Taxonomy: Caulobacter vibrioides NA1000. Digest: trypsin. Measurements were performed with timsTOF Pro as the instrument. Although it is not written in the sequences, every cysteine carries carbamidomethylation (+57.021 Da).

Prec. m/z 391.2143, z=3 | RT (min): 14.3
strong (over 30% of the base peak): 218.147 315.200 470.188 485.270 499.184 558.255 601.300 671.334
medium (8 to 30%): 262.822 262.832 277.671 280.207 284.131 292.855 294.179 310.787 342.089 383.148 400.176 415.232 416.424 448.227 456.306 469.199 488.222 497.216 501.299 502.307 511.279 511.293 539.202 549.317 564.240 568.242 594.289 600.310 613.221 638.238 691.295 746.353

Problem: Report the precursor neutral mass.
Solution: The expression (m/z − 1.00728) × 3 evaluates to 1170.621 Da.

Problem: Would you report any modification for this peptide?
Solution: No reportable modification.

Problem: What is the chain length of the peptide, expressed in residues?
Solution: 11 residues in total.

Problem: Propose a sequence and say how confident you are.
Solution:
  IKQDDASVPAK (very high, 98%)

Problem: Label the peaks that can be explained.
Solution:
| m/z | ion |
|---|---|
| 218.147 | y2 |
| 277.671 | y6-18(2+) |
| 315.200 | y3 |
| 485.270 | b4 |
| 501.299 | y5 |
| 671.334 | b6 |

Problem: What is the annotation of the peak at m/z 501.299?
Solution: The ion y5 gives the peak at m/z 501.299; it corresponds to the last 5 residues (SVPAK), charge 1+.